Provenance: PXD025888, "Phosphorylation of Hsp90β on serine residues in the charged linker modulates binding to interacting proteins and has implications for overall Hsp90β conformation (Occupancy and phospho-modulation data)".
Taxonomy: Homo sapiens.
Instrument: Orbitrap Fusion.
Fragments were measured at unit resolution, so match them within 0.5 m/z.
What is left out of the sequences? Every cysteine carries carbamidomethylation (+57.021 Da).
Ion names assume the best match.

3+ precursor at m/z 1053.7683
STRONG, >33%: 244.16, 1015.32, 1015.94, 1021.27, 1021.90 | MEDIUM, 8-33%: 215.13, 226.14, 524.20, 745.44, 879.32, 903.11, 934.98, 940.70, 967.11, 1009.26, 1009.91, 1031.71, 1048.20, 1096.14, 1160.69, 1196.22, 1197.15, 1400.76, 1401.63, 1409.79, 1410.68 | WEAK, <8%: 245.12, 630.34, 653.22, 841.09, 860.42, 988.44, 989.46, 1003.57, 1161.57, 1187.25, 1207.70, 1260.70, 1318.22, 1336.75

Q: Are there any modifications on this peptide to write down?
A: Yes. Modification list: phosphorylation on S3.

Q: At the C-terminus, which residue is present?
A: Lysine, written K.

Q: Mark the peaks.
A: y2 +PK 244.16, y5 +EEK 630.34, y6 +D 745.44, y7 +D 860.42, y8 +K 988.44, y15++ 903.11, y16++ +K 967.11, y17++ +E 1031.71, y18++ +E 1096.14, y19++ +E 1160.69, y20++ +A 1196.22, y21++ +E 1260.70, y21+++ 841.09, y22++ +D 1318.22, y22+++ 879.32, y2-H2O 226.14, y20-H2O++ 1187.25, b24-H3PO4++ 1409.79, a2 215.13, precursor-H3PO4+++ 1021.27, precursor-H2O+++ 1048.20, y8 isotope 989.46

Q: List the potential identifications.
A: EIS[Phospho]DDEAEEEKGEKEEEDKDDEEKPK
Confidence: 0.99

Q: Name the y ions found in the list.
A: y2, y5, y6, y7, y8, y15, y16, y17, y18, y19, y20, y21 and y22.